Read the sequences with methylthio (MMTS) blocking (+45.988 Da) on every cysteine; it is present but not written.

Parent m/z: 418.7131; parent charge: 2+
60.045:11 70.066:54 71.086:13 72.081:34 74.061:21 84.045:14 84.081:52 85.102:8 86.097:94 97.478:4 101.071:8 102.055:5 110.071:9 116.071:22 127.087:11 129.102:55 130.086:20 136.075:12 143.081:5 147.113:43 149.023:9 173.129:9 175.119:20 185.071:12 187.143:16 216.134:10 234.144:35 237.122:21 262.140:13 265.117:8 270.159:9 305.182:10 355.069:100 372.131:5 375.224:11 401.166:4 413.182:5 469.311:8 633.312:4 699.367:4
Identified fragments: 147.113: y(1) +K, 262.140: y(2) +D, 375.224: y(3) +L, 129.102: y(1)-H2O, 130.086: y(1)-NH3, 60.045: imm(S), 84.081: imm(K-NH3), 86.097: imm(L/I)
Leading candidate: M[+15.9949]SNILDK - high
Modifications: oxidation on M1
Error: +0.8 ppm
Matched intensity: 37%
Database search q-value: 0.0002
Measured neutral mass: 835.412 Da
Order not shown by the fragments: M1-I4

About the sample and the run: The origin of the sample is Saccharomyces cerevisiae. Sample conditions: material: whole cell lysate, affinity pulldown eluate; medium: YPD; time: mid-exponential phase. Proteolytic enzyme: trypsin. Acquisition instrument: Q Exactive.